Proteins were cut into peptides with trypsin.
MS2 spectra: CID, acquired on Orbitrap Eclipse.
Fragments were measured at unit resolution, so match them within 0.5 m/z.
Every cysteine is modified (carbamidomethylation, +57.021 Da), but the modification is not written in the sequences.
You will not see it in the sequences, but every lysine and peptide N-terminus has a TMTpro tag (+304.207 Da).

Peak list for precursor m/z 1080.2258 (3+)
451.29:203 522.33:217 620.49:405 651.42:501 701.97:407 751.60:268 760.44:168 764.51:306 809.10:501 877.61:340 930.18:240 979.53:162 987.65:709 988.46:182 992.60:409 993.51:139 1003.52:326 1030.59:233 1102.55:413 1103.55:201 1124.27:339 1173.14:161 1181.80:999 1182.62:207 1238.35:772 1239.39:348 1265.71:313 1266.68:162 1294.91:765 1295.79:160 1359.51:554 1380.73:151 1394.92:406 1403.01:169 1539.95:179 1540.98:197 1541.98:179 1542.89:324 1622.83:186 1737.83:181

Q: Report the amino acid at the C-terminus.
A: The residue is lysine (K).

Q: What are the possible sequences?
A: EGLGVNEVHYVDNQDCIDLIEAK
Confidence: 99%

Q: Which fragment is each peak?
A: b18^2 at 1181.80, b19^2 at 1238.35, b20^2 at 1294.91, b15^2 at 987.65, b21^2 at 1359.51, b12^2 at 809.10, y3 at 651.42, b8 at 1102.55, y6 at 992.60, b10^2 at 701.97, b22^2 at 1394.92, b9^2 at 620.49, y5 at 877.61, b17^2 at 1124.27, b7 at 1003.52, y8 at 1265.71, y4 at 764.51, b11^2 at 751.60, b14^2 at 930.18, y2 at 522.33, y1 at 451.29, b8 isotope at 1103.55, y11 at 1622.83, y12 at 1737.83, y22^2 at 1403.01, b5 at 760.44, y8 isotope at 1266.68, y9 at 1380.73, y6 isotope at 993.51

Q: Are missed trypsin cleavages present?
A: Zero missed sites.

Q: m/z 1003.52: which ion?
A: What appears at m/z 1003.52 is b7, namely the first 7 residues (EGLGVNE), charge 1+.